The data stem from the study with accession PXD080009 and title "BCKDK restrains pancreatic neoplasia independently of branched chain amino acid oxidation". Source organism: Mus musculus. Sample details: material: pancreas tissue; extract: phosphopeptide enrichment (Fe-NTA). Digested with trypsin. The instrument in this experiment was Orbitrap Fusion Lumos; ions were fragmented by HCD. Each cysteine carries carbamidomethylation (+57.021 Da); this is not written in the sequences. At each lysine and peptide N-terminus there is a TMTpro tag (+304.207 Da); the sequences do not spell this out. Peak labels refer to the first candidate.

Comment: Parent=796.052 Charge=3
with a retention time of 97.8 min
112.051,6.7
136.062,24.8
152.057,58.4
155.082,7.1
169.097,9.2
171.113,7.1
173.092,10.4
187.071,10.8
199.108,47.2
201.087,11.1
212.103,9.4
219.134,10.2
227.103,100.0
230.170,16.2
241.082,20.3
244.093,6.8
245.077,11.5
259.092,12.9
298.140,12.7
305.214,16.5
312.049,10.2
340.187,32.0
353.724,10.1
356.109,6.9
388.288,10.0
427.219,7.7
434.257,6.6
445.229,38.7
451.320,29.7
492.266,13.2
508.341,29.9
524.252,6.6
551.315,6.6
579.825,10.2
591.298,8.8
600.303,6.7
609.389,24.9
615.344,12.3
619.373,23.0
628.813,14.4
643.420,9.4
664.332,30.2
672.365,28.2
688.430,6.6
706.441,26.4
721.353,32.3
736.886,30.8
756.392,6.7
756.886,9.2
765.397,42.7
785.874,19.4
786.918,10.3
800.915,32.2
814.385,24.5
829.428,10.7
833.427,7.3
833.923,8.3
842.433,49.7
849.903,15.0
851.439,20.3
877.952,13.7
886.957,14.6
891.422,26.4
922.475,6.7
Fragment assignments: 219.134 = y(2); 298.140 = int. APE; 305.214 = tag ion; 340.187 = int. PEL; 427.219 = y(4)-18; 445.229 = y(4); 492.266 = b(5)(2+); 551.315 = b(7)-98(2+); 579.825 = b(8)-98(2+); 591.298 = b(7)-18(2+); 600.303 = b(7)(2+); 615.344 = b(9)-98(2+); 628.813 = b(8)(2+); 643.420 = b(3)-98; 664.332 = b(9)(2+); 672.365 = b(10)-98(2+); 721.353 = b(10)(2+); 736.886 = b(11)-98(2+); 765.397 = b(12)-98(2+); 785.874 = b(11)(2+); 800.915 = b(13)-98(2+); 814.385 = b(12)(2+); 849.903 = b(13)(2+); 851.439 = b(14)-98(2+); 886.957 = b(15)-98(2+); 891.422 = b(14)-18(2+); 922.475 = b(16)-98(2+)
ID: RLS(+79.97)LESEGANEGATAAPELS
Conf.: moderate, 65%
Lower-ranked matches: RLSLES(+79.97)EGANEGATAAPELS (very low, 35%)
Protein: Tubulin polymerization-promoting protein (Tppp, Q7TQD2)
Species: Mus musculus
Precursor neutral mass: 2385.134 Da